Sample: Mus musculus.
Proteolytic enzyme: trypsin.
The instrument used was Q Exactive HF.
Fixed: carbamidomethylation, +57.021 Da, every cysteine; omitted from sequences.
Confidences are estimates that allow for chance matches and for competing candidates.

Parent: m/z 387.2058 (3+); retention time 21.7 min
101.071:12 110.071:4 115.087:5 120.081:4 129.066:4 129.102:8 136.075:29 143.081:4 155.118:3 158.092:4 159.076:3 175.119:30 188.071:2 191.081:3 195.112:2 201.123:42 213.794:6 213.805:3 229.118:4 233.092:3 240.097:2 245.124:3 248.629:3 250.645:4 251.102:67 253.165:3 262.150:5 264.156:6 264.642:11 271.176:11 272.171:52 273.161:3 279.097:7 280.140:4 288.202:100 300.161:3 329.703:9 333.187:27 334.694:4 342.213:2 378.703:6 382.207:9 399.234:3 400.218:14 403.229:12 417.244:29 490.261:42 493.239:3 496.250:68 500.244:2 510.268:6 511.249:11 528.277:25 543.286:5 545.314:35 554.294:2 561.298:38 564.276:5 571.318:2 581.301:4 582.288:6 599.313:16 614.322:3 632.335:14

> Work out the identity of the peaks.
101.07 = immonium Q, 115.09 = internal AA-CO, 143.08 = internal AA, 158.09 = y1-NH3, 159.08 = internal AS, 175.12 = y1, 201.12 = internal DL-CO, 229.12 = internal DL, 253.17 = b3-H2O, 264.64 = b5(2+), 271.18 = b3, 288.20 = y2, 300.16 = b6(2+), 382.21 = b4-H2O, 400.22 = b4, 403.23 = y3, 490.26 = y4, 510.27 = b5-H2O, 511.25 = b5-NH3, 528.28 = b5, 543.29 = y5-H2O, 561.30 = y5, 571.32 = a6, 581.30 = b6-H2O, 582.29 = b6-NH3, 599.31 = b6, 614.32 = y6-H2O, 632.34 = y6

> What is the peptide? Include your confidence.
KAAEQAASDLR
Match confidence: 0.99

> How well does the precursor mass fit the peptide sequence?
Using the theoretical m/z of 387.2070, one obtains an error of -3.2 ppm.

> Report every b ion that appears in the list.
b3, b4, b5 and b6.

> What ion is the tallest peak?
m/z 288.202 = y2; the last 2 residues (LR), charge 1+.